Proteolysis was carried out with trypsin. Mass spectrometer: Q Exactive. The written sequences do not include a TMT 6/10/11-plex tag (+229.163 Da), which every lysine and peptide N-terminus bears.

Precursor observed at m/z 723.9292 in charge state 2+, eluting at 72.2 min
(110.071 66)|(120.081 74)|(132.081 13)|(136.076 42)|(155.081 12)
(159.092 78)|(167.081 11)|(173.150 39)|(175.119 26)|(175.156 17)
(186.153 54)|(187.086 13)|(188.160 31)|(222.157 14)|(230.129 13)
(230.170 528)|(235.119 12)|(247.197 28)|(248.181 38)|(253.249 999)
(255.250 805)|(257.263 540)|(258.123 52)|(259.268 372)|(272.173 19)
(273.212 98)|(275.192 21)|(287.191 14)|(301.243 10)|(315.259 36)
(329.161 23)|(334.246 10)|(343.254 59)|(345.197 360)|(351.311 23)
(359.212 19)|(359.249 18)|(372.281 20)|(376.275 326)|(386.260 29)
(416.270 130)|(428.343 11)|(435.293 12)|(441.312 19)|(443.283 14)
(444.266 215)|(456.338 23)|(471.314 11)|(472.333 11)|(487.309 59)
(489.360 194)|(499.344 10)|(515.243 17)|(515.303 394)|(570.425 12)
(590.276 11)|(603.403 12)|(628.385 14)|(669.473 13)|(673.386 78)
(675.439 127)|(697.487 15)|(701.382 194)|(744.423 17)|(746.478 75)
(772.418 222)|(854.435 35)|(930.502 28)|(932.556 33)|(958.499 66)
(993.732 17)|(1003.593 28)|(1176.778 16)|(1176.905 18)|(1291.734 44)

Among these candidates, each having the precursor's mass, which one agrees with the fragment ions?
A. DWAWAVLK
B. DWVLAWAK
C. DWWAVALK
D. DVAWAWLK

The answer is D, DVAWAWLK. b and y ions matched: 4 for A, 2 for B, 4 for C and 12 for D.

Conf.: almost certain
Annotation: 159.09 imm(W), 230.17 tag ion, 329.16 AWA internal, 345.20 b1, 359.25 y1-NH3, 376.28 y1, 416.27 a2, 444.27 b2, 472.33 y2-NH3, 487.31 a3, 489.36 y2, 515.24 AWAW internal, 515.30 b3, 673.39 a4, 675.44 y3, 701.38 b4, 744.42 a5, 746.48 y4, 772.42 b5, 930.50 a6, 932.56 y5, 958.50 b6, 1003.59 y6